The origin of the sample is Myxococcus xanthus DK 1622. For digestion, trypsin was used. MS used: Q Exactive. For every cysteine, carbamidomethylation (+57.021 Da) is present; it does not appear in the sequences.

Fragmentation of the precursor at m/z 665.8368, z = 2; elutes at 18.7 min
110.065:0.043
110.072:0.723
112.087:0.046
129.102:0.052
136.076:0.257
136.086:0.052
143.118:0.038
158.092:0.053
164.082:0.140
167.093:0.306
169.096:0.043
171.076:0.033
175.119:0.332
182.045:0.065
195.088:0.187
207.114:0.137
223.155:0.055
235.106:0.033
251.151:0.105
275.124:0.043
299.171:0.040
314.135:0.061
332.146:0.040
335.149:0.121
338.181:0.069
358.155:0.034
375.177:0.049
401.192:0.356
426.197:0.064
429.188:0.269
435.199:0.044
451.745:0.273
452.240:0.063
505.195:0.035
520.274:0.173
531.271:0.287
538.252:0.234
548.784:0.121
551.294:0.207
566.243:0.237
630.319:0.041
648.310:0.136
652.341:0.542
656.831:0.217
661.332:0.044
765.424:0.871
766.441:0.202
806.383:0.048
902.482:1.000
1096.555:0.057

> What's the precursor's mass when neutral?
It comes to 1329.659 Da, via (m/z − 1.00728) × 2.

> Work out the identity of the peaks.
175.119 y(1)
338.181 y(2)
551.294 y(4)
652.341 y(5)
765.424 y(6)
902.482 y(7)
451.745 y(7)++
520.274 y(8)++
1096.555 y(9)
548.784 y(9)++
630.319 y(10)++
235.106 b(2)
429.188 b(4)
566.243 b(5)
158.092 y(1)-NH3
435.199 y(3)-NH3
207.114 a(2)
401.192 a(4)
538.252 a(5)
656.831 prec-H2O++
167.093 GH-CO internal
195.088 GH internal
223.155 HI-CO internal
251.151 HI internal
275.124 HH internal
332.146 GHH internal
110.072 imm H
112.087 imm R-NH3
136.076 imm Y

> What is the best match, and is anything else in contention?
{"AYGHHITVNYR": 0.99}

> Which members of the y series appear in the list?
y1, y2, y4, y5, y6, y7, y8, y9 and y10.